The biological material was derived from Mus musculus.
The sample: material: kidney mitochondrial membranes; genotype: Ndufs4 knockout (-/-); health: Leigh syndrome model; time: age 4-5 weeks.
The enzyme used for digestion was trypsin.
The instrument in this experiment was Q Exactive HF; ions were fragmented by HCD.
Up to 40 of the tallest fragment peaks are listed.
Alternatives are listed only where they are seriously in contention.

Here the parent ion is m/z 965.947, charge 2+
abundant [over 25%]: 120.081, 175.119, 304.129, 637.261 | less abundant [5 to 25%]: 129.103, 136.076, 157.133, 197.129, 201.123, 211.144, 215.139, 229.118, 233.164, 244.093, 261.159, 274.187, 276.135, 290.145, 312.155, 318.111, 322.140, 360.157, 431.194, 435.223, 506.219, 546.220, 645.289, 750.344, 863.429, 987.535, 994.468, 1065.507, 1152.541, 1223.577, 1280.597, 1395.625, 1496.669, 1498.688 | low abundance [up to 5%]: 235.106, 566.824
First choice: SSFLTDGASAMLIMSEDR
Confidence in the match: 99%
Elemental formula: C80H131N21O30S2 | Theoretical neutral mass: 1929.8812 Da | Intensity explained: 78% | Bond coverage: 14 of 17 | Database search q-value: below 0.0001 | From protein: Trifunctional enzyme subunit beta, mitochondrial (Hadhb, Q99JY0) | Residues: 309-326 | Protein's organism: Mus musculus | Cleavage: one end was not made by the enzyme | Order not shown by the fragments: S1-F3, S15-E16
What each peak is: imm F at 120.081 | b3-H2O at 304.129 | y1 at 175.119 | y5 at 637.261 | y10 at 1152.541 | y12 at 1280.597 | b3 at 322.140 | y14 at 1496.669 | y9 at 1065.507 | y13 at 1395.625 | y6 at 750.344 | y8 at 994.468 | y4 at 506.219 | y2 at 290.145 | y7 at 863.429 | int. FL-CO at 233.164 | int. LT at 215.139 | int. DGA at 244.093 | y11 at 1223.577 | int. FL at 261.159 | int. LT-H2O at 197.129 | b4 at 435.223 | int. SF at 235.106